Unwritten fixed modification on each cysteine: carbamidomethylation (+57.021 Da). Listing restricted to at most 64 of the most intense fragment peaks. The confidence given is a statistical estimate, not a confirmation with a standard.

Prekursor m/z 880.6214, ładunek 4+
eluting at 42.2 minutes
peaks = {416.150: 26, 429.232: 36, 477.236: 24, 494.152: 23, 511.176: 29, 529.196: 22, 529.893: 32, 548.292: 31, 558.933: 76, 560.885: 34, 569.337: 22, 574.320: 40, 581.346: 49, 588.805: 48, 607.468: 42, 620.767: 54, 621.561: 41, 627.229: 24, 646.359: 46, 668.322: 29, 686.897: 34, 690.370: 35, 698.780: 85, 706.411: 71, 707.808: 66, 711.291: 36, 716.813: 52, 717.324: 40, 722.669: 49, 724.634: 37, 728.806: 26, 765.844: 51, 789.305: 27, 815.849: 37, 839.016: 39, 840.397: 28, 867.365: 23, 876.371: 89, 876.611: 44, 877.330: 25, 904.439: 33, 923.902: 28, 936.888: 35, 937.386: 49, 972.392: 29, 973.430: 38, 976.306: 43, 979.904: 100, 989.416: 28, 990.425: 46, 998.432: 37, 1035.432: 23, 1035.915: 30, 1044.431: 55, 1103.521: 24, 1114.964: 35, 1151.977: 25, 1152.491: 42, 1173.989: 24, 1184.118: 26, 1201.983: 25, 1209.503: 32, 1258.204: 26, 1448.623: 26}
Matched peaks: 477.236 y4, 620.767 y11 2+, 728.806 y13 2+, 979.904 y18 2+, 1044.431 y19 2+, 1151.977 y21 2+, 1209.503 y22 2+, 529.196 b5, 789.305 b7, 989.416 b9, 1035.432 y19-H2O 2+, 1035.915 y19-NH3 2+, 511.176 b5-H2O, 972.392 b9-NH3, 876.371 precursor-NH3 4+, 429.232 SLLD internal, 574.320 PYSLL internal
What it could be:
1) DPDSNPYSLLDNTESDQTADTDASESHHSTNR | 90%
Chemical formula: C140H211N43O64 | Mass error: -0.4 ppm | Intensity explained: 27% | Species: Homo sapiens | Precursor neutral mass: 3518.456 Da

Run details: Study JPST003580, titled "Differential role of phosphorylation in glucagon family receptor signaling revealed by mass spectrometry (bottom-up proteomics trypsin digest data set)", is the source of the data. The analysed material came from Homo sapiens. The sample: strain: FreeStyle 293-F; material: cells; treatment: biotinylated GCGR agonist; dose: 1 µM; time: 10 min. The enzyme used for digestion was trypsin.